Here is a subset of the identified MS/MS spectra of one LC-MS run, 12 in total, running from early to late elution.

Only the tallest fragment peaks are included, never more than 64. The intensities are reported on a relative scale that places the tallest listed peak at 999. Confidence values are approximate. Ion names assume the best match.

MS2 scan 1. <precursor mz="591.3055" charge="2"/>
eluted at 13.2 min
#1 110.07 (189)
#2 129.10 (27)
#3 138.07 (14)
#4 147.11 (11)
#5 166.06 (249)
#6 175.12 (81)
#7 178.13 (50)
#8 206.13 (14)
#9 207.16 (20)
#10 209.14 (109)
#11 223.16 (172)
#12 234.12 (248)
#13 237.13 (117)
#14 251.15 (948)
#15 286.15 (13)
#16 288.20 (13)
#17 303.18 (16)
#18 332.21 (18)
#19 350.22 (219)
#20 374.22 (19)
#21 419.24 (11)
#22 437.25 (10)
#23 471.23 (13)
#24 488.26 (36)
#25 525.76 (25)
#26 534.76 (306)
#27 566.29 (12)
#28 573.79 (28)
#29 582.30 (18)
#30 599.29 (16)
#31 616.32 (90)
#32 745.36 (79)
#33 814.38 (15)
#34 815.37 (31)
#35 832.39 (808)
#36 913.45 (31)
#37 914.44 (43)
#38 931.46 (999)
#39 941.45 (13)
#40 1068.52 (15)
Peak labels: imm(H) = 110.07; y1 = 175.12; internal-HV-CO = 209.14; a2 = 223.16; internal-HV = 237.13; b2 = 251.15; y2-NH3 = 286.15; y2 = 303.18; b3-H2O = 332.21; b3 = 350.22; y3 = 374.22; b4-H2O = 419.24; b4 = 437.25; y4-NH3 = 471.23; y4 = 488.26; y9-H2O²⁺ = 525.76; y9²⁺ = 534.76; b5 = 566.29; prec-H2O²⁺ = 582.30; y5-NH3 = 599.29; y5 = 616.32; y6 = 745.36; y7-H2O = 814.38; y7-NH3 = 815.37; y7 = 832.39; y8-H2O = 913.45; y8-NH3 = 914.44; y8 = 931.46; y9 = 1068.52
Potential peptides:
#1 LHVSEQNAQR - near certain
Theoretical neutral mass: 1180.5949 Da; Residues the ladder does not order: none

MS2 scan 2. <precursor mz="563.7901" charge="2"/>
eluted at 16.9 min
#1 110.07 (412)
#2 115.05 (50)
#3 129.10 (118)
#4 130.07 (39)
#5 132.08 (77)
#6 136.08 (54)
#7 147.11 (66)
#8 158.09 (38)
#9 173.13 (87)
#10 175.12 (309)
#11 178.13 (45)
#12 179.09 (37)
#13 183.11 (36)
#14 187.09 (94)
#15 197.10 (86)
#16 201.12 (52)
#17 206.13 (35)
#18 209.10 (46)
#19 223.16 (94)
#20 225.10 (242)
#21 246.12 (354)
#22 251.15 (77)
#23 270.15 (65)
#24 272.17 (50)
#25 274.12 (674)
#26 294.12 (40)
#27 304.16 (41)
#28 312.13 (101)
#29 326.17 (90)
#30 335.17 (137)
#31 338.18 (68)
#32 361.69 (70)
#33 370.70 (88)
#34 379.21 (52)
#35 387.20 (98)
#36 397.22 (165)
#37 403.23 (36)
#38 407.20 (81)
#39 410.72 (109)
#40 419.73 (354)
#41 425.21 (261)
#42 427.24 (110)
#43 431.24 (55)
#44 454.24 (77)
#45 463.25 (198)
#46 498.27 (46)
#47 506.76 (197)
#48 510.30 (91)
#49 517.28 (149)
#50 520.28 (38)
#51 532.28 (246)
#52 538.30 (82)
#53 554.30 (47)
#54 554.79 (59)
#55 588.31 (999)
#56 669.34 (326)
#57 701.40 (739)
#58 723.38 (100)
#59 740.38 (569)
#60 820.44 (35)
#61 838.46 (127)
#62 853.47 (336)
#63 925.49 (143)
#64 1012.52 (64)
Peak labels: imm(H) = 110.07; y1-NH3 = 158.09; y1 = 175.12; internal-AH = 209.10; a2 = 246.12; b2 = 274.12; y5-H2O²⁺ = 326.17; y5²⁺ = 335.17; y6-H2O²⁺ = 361.69; y6²⁺ = 370.70; b3 = 387.20; y7²⁺ = 427.24; y3 = 431.24; y8²⁺ = 520.28; y4 = 532.28; y5 = 669.34; y6 = 740.38; y7 = 853.47
Potential peptides:
#1 SWIAHTQQR - near certain
Theoretical neutral mass: 1125.5679 Da; Residues the ladder does not order: none

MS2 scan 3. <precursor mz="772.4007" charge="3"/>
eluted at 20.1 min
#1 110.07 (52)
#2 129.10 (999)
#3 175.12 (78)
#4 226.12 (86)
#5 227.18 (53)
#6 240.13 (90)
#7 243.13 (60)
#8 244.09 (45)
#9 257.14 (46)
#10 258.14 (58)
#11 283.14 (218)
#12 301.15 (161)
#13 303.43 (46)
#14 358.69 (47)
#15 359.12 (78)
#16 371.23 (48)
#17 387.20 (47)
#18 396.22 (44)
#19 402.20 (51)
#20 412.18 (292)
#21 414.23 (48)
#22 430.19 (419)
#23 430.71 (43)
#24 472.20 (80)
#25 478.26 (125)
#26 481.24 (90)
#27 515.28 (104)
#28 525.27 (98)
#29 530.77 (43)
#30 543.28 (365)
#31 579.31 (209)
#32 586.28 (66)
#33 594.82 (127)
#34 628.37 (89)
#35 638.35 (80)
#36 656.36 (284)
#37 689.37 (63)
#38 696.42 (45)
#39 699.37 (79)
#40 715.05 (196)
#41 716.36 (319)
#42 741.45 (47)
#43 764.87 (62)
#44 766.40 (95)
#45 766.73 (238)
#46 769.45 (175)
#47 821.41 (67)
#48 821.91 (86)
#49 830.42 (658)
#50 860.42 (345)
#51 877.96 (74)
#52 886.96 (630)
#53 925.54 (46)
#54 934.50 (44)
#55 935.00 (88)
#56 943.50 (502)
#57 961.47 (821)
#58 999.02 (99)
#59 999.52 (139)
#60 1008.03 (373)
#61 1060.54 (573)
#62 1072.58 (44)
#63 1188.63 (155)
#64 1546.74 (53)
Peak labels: imm(H) = 110.07; y1 = 175.12; internal-LL = 227.18; internal-KE-H2O = 240.13; internal-EL = 243.13; internal-NE = 244.09; internal-KE = 258.14; b3-H2O = 283.14; b3 = 301.15; y6²⁺ = 358.69; internal-DNE = 359.12; internal-KEL = 371.23; y7²⁺ = 387.20; a4 = 402.20; b4-H2O = 412.18; b4 = 430.19; y8²⁺ = 430.71; internal-IDNE = 472.20; y4 = 478.26; y9²⁺ = 481.24; a5 = 515.28; b5-H2O = 525.27; y10²⁺ = 530.77; b5 = 543.28; y5 = 579.31; y11²⁺ = 594.82; a6 = 628.37; b6-H2O = 638.35; b6 = 656.36; y19³⁺ = 715.05; y6 = 716.36; a7 = 741.45; y14-H2O²⁺ = 764.87; prec-H2O³⁺ = 766.40; prec-NH3³⁺ = 766.73; b7 = 769.45; y15-H2O²⁺ = 821.41; y15-NH3²⁺ = 821.91; y15²⁺ = 830.42; y8 = 860.42; y16-H2O²⁺ = 877.96; y16²⁺ = 886.96; y17-H2O²⁺ = 934.50; y17-NH3²⁺ = 935.00; y17²⁺ = 943.50; y9 = 961.47; y18-H2O²⁺ = 999.02; y18-NH3²⁺ = 999.52; y18²⁺ = 1008.03; y10 = 1060.54; y11 = 1188.63; y14 = 1546.74
Potential peptides:
#1 GDKELLIDNEKVTSGHTTTTR - near certain
Theoretical neutral mass: 2314.1765 Da; Residues the ladder does not order: G1-D2, D8-E10

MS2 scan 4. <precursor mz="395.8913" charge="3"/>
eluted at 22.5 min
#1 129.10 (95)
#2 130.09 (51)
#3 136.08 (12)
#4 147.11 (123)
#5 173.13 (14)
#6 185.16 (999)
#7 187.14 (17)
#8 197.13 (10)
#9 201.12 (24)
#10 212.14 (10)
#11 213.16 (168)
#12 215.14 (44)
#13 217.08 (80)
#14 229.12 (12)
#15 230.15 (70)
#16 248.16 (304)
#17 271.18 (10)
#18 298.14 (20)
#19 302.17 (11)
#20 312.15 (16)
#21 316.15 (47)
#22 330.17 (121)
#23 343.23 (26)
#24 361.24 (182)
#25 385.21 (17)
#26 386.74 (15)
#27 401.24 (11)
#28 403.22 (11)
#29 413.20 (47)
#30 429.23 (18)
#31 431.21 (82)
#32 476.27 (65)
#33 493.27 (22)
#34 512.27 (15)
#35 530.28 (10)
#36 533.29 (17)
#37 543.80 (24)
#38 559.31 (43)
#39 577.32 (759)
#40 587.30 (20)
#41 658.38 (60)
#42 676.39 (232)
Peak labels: a2 = 173.13; b2 = 201.12; y4²⁺ = 271.18; b4 = 401.24; y8²⁺ = 493.27; b5-H2O = 512.27; b5 = 530.28; y9²⁺ = 543.80
Potential peptides:
#1 VTLSEDRLPR - very likely
Theoretical neutral mass: 1184.6513 Da; Residues the ladder does not order: L3-S4, R7-R10

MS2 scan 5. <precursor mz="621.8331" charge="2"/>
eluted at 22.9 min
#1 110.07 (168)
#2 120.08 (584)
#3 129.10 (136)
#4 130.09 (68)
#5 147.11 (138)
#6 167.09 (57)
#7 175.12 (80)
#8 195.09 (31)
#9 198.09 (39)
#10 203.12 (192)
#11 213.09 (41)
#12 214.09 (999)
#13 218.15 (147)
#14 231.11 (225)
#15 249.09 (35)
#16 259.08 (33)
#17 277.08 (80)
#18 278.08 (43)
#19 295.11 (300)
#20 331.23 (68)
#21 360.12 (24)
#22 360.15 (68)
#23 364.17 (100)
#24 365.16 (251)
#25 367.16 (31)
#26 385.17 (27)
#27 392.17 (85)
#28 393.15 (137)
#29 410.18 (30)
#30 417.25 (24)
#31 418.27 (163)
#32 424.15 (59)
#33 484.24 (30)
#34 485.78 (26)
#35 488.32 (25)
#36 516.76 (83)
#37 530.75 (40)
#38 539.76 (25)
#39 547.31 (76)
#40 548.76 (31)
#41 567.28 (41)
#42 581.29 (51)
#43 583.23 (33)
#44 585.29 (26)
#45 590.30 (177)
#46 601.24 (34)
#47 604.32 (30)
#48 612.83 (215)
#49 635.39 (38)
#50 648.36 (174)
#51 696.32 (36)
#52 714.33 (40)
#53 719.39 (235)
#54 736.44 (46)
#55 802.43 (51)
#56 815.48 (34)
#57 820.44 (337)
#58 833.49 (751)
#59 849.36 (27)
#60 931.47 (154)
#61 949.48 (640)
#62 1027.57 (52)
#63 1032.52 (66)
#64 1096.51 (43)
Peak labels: imm(H) = 110.07; imm(F) = 120.08; y1 = 175.12; b2-H2O = 198.09; b4-H2O = 392.17; b4-NH3 = 393.15; b4 = 410.18; y7²⁺ = 417.25; y8²⁺ = 485.78; y4 = 488.32; prec-H2O²⁺ = 612.83; y5 = 635.39; y6 = 736.44; y7-H2O = 815.48; y7 = 833.49; b9-H2O = 949.48; y9 = 1027.57
Potential peptides:
#1 QSGHPTFLVTR - near certain
Theoretical neutral mass: 1241.6517 Da; Residues the ladder does not order: Q1-S2, L8-T10
Probable co-eluting peptide: FM[Oxidation]ETATESLAK, charge 2, m/z 622.30; its peaks: y1 = 147.11; y2 = 218.15; b2 = 295.11; y3 = 331.23; y4 = 418.27; b3 = 424.15; y5 = 547.31; y6 = 648.36; y7 = 719.39; y8 = 820.44; y10 = 1096.51

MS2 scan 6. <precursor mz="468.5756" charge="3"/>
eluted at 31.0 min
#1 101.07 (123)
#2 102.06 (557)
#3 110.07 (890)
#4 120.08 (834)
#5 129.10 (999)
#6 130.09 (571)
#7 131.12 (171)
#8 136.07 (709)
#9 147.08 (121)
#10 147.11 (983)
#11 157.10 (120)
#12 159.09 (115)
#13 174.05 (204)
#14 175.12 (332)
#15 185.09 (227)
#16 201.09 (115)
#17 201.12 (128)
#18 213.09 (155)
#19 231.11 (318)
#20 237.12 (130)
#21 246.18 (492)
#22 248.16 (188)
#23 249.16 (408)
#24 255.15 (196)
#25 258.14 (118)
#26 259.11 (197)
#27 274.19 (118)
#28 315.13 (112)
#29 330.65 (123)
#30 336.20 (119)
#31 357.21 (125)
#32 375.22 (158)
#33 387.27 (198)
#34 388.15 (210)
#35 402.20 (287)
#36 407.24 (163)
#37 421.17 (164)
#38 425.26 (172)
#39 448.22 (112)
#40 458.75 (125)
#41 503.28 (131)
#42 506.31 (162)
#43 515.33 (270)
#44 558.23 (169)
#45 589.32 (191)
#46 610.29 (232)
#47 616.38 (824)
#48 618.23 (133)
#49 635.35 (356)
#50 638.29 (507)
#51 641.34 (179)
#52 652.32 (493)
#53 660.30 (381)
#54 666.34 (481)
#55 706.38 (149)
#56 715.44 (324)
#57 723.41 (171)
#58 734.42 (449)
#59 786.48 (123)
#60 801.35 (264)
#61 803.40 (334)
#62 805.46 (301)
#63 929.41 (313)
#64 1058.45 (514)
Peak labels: imm(Q) = 101.07; imm(E) = 102.06; a2 = 147.08; y1 = 175.12; y2 = 274.19; y3 = 387.27; y4 = 515.33; y5 = 616.38; b6 = 618.23; y6 = 715.44; y7 = 786.48
Potential peptides:
#1 SSAENEAVTQLVR - very likely
Theoretical neutral mass: 1402.7052 Da; Residues the ladder does not order: S1-E6

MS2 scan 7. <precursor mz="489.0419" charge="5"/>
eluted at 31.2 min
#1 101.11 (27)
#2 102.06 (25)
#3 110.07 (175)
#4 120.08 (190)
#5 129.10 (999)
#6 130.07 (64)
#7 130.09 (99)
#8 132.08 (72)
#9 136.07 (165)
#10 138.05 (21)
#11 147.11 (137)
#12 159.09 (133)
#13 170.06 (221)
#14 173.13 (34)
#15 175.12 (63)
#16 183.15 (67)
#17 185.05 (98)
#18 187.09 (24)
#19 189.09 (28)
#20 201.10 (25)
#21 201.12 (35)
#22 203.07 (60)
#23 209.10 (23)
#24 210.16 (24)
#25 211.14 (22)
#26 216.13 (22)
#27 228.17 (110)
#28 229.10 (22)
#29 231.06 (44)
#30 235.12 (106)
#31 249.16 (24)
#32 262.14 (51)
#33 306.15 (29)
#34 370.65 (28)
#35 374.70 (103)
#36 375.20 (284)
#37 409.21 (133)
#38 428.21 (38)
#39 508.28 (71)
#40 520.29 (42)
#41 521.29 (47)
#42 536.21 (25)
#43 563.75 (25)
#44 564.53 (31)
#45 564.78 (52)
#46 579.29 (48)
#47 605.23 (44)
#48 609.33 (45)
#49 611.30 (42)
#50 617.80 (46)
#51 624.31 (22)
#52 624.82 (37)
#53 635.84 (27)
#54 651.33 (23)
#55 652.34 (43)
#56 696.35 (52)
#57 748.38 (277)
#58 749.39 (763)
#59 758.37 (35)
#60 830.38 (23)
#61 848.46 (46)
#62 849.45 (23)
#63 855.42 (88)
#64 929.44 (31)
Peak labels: imm(K) = 101.11; imm(E) = 102.06; imm(H) = 110.07; imm(F) = 120.08; y1-H2O = 129.10; y1-NH3 = 130.09; imm(Y) = 136.07; y1 = 147.11; imm(W) = 159.09; y5²⁺ = 306.15; y7²⁺ = 428.21; y10²⁺ = 579.29; y5 = 611.30; y11²⁺ = 635.84; y6 = 758.37; y7 = 855.42
Potential peptides:
#1 WNYRPESTHLSSKPFETSFK - very likely
Theoretical neutral mass: 2440.1812 Da; Residues the ladder does not order: W1-H9, S11-K13, E16-F19

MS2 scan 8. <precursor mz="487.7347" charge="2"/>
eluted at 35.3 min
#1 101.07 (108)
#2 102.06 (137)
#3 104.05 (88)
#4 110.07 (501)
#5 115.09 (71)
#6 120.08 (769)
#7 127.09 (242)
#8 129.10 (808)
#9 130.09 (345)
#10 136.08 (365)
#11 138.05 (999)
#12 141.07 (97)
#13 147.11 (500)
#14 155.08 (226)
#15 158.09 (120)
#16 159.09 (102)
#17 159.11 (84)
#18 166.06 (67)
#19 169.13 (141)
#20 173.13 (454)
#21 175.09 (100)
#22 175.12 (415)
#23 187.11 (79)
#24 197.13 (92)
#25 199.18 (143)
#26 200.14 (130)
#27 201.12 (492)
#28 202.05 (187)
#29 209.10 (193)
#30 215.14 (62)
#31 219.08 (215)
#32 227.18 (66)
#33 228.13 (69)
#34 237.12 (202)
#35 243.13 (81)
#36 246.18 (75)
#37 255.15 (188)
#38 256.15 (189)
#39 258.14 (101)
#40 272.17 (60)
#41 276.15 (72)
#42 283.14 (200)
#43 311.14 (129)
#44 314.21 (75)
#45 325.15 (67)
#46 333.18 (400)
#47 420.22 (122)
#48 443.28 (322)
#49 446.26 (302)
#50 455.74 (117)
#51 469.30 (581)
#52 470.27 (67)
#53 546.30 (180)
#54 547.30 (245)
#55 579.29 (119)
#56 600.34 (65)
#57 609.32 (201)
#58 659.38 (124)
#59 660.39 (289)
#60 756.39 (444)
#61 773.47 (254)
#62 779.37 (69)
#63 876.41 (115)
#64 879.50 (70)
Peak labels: imm(E) = 102.06; imm(M) = 104.05; imm(F) = 120.08; y1-H2O = 129.10; y1-NH3 = 130.09; imm(Y) = 136.08; y1 = 147.11; b2-CH4SO = 155.08; b2 = 219.08; y2-H2O = 258.14; y2 = 276.15; y3 = 333.18; y4 = 446.26; prec-CH4SO²⁺ = 455.74; y5 = 609.32; y6 = 756.39
Potential peptides:
#1 AM[Oxidation]FYIGEK - near certain
Theoretical neutral mass: 973.4579 Da; Residues the ladder does not order: A1-M2

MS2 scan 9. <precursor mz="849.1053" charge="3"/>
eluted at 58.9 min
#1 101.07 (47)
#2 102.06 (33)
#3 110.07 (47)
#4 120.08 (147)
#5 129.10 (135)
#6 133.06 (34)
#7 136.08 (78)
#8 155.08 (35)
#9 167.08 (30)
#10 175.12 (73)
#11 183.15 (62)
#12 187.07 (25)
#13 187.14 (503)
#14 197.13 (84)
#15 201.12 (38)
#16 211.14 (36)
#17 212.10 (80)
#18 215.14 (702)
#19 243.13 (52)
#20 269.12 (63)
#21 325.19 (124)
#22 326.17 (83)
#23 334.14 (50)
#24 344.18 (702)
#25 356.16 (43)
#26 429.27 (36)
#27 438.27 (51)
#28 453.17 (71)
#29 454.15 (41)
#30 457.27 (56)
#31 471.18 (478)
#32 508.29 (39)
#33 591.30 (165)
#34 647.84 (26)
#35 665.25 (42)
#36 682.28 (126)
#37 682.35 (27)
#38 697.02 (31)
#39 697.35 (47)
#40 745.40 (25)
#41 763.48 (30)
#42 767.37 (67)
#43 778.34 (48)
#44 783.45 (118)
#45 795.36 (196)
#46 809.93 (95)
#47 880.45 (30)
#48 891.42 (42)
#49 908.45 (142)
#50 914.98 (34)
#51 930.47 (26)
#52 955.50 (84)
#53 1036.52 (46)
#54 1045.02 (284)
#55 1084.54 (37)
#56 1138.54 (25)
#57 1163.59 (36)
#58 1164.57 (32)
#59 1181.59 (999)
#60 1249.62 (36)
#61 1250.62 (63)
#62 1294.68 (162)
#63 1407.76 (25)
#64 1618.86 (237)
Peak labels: imm(E) = 102.06; imm(F) = 120.08; internal-PG = 155.08; y1 = 175.12; internal-IP-CO = 183.15; internal-EG = 187.07; a2 = 187.14; b2-H2O = 197.13; internal-IP = 211.14; internal-PN = 212.10; b2 = 215.14; internal-LE = 243.13; internal-PGN = 269.12; internal-PNI = 325.19; b3-H2O = 326.17; b3 = 344.18; internal-PGNS = 356.16; a4 = 429.27; internal-PNII = 438.27; b4 = 457.27; internal-PGNSD = 471.18; y4 = 508.29; y10²⁺ = 591.30; y11²⁺ = 647.84; y6 = 783.45; y14²⁺ = 809.93; y8 = 955.50; y19-NH3²⁺ = 1036.52; y19²⁺ = 1045.02; y9 = 1084.54; b11 = 1138.54; y10-H2O = 1163.59; y10-NH3 = 1164.57; y10 = 1181.59; y11 = 1294.68; y12 = 1407.76; y14 = 1618.86
Potential peptides:
#1 TLEIPGNSDPNIIPEGDFKSFVR - near certain
Theoretical neutral mass: 2544.2860 Da; Residues the ladder does not order: T1-L2, P5-D9, P10-N11, G16-D17, F18-K19, S20-V22

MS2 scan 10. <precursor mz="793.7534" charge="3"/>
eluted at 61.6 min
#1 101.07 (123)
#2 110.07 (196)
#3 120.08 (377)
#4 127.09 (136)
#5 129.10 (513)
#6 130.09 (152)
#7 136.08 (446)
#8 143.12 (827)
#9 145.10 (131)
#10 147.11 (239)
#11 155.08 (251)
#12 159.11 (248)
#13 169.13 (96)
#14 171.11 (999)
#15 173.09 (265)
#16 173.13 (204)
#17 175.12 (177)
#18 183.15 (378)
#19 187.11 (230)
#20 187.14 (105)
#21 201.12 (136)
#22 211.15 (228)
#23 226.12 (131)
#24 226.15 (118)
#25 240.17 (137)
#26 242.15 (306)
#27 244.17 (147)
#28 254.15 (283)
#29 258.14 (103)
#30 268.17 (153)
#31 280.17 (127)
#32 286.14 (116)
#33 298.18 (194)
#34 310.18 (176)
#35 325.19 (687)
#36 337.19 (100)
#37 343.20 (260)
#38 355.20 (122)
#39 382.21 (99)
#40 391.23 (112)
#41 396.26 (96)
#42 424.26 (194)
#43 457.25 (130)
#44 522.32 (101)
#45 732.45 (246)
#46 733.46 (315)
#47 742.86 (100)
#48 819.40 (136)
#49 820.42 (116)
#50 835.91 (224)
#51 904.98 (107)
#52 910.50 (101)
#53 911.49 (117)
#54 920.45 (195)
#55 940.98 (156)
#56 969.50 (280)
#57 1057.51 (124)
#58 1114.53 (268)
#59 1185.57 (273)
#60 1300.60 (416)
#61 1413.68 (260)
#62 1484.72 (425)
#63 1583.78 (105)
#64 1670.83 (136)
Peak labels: imm(Q) = 101.07; imm(H) = 110.07; imm(F) = 120.08; internal-GP-CO = 127.09; y1-H2O = 129.10; y1-NH3 = 130.09; imm(Y) = 136.08; a2 = 143.12; internal-AT-CO = 145.10; y1 = 147.11; internal-GP = 155.08; internal-SV-CO = 159.11; b2 = 171.11; internal-AT = 173.09; internal-TV-CO = 173.13; internal-PI-CO = 183.15; internal-SV = 187.11; internal-TV = 201.12; internal-PI = 211.15; b3 = 242.15; internal-VGP = 254.15; internal-TVG = 258.14; internal-GPI = 268.17; internal-PIS-H2O = 280.17; internal-PIS = 298.18; y2 = 310.18; b4-H2O = 325.19; b4 = 343.20; internal-TVGP = 355.20; b5-H2O = 424.26; y3 = 457.25; y13²⁺ = 742.86; y6 = 819.40; y15²⁺ = 835.91; y7 = 920.45; y17²⁺ = 940.98; y18²⁺ = 969.50; y8 = 1057.51; y9 = 1114.53; y10 = 1185.57; y11 = 1300.60; y12 = 1413.68; y13 = 1484.72; y14 = 1583.78; y15 = 1670.83
Potential peptides:
#1 AVATVGPISVAIDAGHTSFQFYK - near certain
Theoretical neutral mass: 2378.2270 Da; Residues the ladder does not order: A1-V2, P7-I8, S18-Q20

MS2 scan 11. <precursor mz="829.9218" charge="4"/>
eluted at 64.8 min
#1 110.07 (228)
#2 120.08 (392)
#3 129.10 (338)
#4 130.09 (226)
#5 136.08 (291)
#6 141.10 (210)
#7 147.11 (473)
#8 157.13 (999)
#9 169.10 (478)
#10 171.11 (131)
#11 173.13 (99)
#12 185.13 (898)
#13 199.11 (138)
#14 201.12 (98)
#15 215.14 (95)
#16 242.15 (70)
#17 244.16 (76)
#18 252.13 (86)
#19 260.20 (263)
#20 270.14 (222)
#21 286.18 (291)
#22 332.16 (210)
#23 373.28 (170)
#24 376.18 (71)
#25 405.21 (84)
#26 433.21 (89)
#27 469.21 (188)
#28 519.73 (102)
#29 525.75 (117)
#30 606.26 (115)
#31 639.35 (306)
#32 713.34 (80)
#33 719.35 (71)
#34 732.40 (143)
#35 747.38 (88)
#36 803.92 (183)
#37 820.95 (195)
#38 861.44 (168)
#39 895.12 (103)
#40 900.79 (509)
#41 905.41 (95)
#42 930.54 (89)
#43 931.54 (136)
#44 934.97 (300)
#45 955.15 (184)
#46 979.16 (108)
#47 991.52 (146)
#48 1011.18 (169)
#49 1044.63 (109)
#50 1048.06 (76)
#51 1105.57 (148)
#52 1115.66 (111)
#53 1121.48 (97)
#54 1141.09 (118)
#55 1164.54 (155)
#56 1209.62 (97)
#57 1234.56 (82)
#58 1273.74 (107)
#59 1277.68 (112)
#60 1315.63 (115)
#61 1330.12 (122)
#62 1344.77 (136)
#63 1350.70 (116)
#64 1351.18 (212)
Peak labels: imm(H) = 110.07; imm(F) = 120.08; y1-H2O = 129.10; y1-NH3 = 130.09; imm(Y) = 136.08; internal-PA-CO = 141.10; y1 = 147.11; a2 = 157.13; internal-PA = 169.10; internal-TP-CO = 171.11; b2 = 185.13; internal-TP = 199.11; internal-IT = 215.14; internal-TPA-H2O = 252.13; y2 = 260.20; internal-TPA = 270.14; b3 = 286.18; internal-PAY = 332.16; y3 = 373.28; internal-TPAY = 433.21; internal-PANHAD = 606.26; y11²⁺ = 639.35; y13²⁺ = 747.38; y14²⁺ = 803.92; y15²⁺ = 861.44; y24³⁺ = 900.79; y16²⁺ = 934.97; y25³⁺ = 955.15; y17²⁺ = 991.52; y27³⁺ = 1011.18; y18²⁺ = 1048.06; y19²⁺ = 1105.57; y20²⁺ = 1141.09; y21²⁺ = 1209.62; y11 = 1277.68
Potential peptides:
#1 AITPAYPANHADIIFDITDGNLRDSFDIIK - very likely
Theoretical neutral mass: 3315.6776 Da; Residues the ladder does not order: A1-I2, P4-A5, P7-N9, T18-D19, G20-D27

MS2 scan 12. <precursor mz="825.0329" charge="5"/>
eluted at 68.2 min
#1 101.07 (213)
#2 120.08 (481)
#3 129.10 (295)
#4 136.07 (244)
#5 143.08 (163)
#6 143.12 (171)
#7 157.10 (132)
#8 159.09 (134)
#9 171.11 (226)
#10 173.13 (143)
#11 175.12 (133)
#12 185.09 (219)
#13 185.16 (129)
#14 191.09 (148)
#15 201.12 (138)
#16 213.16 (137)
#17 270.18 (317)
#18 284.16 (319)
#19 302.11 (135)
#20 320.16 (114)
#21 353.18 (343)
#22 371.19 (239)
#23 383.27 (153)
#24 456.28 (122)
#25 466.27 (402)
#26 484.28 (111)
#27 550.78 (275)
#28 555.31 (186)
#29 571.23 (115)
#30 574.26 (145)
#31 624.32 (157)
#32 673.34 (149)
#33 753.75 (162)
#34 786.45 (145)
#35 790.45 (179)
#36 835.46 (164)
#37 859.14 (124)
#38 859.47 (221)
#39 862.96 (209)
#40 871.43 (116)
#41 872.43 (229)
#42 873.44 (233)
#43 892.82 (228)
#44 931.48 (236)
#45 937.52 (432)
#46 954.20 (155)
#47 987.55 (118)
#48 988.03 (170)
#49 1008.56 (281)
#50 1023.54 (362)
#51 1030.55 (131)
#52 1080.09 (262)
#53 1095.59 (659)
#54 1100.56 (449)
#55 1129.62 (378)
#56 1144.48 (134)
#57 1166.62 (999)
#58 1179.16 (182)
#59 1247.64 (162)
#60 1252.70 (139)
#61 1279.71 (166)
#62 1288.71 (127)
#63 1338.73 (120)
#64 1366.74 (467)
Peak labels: imm(Q) = 101.07; imm(F) = 120.08; y1 = 175.12; a2 = 191.09; internal-GLV = 270.18; internal-TAF = 320.16; internal-EQL-H2O = 353.18; internal-EQL = 371.19; internal-VVIA = 383.27; y9²⁺ = 550.78; b6 = 574.26; y10²⁺ = 624.32; b7 = 673.34; y21³⁺ = 786.45; y22³⁺ = 835.46; y23³⁺ = 859.14; y23³⁺ iso1 = 859.47; y15²⁺ = 862.96; y24³⁺ = 892.82; y16²⁺ = 931.48; y26³⁺ = 954.20; y17²⁺ = 988.03; y18²⁺ = 1023.54; y19²⁺ = 1080.09; y9 = 1100.56; y20²⁺ = 1129.62; b12-H2O = 1144.48; y21²⁺ = 1179.16; y10 = 1247.64; y22²⁺ = 1252.70; y23-NH3²⁺ = 1279.71; y24²⁺ = 1338.73
Potential peptides:
#1 SMQGGLVGSDETVALTAFVVIALHHGLAVFPEKNSEQLR - very likely
Theoretical neutral mass: 4120.1415 Da; Residues the ladder does not order: S1-L6, G8-V13, A14-L15, H25-V29, P31-L38

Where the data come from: The proteins underwent trypsin digestion. The spectra were recorded on Q Exactive HF-X.